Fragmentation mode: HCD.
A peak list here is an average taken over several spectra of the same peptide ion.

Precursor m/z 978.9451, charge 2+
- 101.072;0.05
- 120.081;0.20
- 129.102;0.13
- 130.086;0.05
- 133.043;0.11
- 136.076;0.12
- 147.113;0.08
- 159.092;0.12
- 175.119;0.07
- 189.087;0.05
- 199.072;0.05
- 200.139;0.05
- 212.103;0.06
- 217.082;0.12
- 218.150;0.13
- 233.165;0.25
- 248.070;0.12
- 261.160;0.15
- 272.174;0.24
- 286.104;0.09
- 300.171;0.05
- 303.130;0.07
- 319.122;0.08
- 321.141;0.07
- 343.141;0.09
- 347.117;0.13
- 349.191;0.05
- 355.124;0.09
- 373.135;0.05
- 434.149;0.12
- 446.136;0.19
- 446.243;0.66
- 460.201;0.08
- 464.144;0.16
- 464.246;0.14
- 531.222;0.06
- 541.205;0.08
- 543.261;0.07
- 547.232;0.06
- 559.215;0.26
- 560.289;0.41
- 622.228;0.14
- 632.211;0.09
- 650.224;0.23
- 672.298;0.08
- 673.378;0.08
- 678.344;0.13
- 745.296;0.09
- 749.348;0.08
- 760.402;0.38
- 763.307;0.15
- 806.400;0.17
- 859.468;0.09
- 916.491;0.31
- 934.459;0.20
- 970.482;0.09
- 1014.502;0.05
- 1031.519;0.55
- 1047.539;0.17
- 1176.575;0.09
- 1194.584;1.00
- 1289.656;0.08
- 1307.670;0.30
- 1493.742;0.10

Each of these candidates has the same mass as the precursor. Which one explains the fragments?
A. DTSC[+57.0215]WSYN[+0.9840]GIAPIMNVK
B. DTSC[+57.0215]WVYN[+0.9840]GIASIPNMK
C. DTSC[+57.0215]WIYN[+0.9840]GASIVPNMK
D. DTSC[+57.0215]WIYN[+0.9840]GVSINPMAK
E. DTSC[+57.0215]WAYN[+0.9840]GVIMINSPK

Choose D, DTSC[+57.0215]WIYN[+0.9840]GVSINPMAK. Matching the b and y ions to the spectrum gives 6 for A, 7 for B, 11 for C, 16 for D and 6 for E.

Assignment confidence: 99%
Annotated peaks: y1-H2O+ (129.102) | y1-NH3+ (130.086) | C(cam) immonium (133.043) | Y immonium (136.076) | y1+ (147.113) | W immonium (159.092) | a2+ (189.087) | b2-H2O+ (199.072) | y2-H2O+ (200.139) | int NP (212.103) | b2+ (217.082) | y2+ (218.150) | int SC[+57.0215] (248.070) | int WI-CO (272.174) | b3-H2O+ (286.104) | int WI (300.171) | int C[+57.0215]W-CO (319.122) | int NPM (343.141) | int C[+57.0215]W (347.117) | y3+ (349.191) | int SC[+57.0215]W (434.149) | b4-H2O+ (446.136) | y4+ (446.243) | int C[+57.0215]WI (460.201) | b4+ (464.144) | y5-NH3+ (543.261) | int SC[+57.0215]WI (547.232) | y5+ (560.289) | a5+ (622.228) | b5-H2O+ (632.211) | b5+ (650.224) | b6-H2O+ (745.296) | y7+ (760.402) | b6+ (763.307) | y8+ (859.468) | y9+ (916.491) | y10-NH3+ (1014.502) | y10+ (1031.519) | y11-H2O+ (1176.575) | y11+ (1194.584) | y12-H2O+ (1289.656) | y12+ (1307.670) | y13+ (1493.742)